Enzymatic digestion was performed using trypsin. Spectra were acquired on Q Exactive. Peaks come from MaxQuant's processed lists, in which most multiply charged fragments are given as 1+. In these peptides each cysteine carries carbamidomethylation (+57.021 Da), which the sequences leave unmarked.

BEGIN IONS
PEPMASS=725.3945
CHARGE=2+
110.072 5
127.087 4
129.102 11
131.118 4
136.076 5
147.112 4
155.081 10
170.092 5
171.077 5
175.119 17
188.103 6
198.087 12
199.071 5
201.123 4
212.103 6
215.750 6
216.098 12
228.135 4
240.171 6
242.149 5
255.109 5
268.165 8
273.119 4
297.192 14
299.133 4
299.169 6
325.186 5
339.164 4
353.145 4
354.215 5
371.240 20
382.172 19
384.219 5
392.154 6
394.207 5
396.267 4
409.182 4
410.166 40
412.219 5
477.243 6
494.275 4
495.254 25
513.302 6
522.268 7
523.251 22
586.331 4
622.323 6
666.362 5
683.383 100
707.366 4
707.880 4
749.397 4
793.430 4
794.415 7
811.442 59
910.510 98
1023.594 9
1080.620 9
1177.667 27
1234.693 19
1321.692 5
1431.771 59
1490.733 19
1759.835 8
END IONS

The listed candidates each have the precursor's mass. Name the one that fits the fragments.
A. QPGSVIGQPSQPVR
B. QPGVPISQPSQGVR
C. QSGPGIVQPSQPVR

The answer is C.

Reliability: 0.99
Fragment annotation: 127.087 GP-CO internal; 155.081 GP internal; 175.119 y1; 188.103 a2; 198.087 b2-H2O; 199.071 b2-NH3; 212.103 GPG internal; 216.098 b2; 228.135 VQ internal; 255.109 b3-H2O; 268.165 PGI internal; 273.119 b3; 299.133 SGPG internal; 325.186 VQP internal; 353.145 b4-NH3; 354.215 y3-NH3; 371.240 y3; 409.182 b5-H2O; 410.166 b5-NH3; 412.219 VQPS internal; 522.268 b6-H2O; 523.251 b6-NH3; 586.331 y5; 622.323 b7-NH3; 666.362 y6-NH3; 683.383 y6; 749.397 b8-H2O; 793.430 y7-H2O; 794.415 y7-NH3; 811.442 y7; 910.510 y8; 1023.594 y9; 1080.620 y10; 1177.667 y11; 1234.693 y12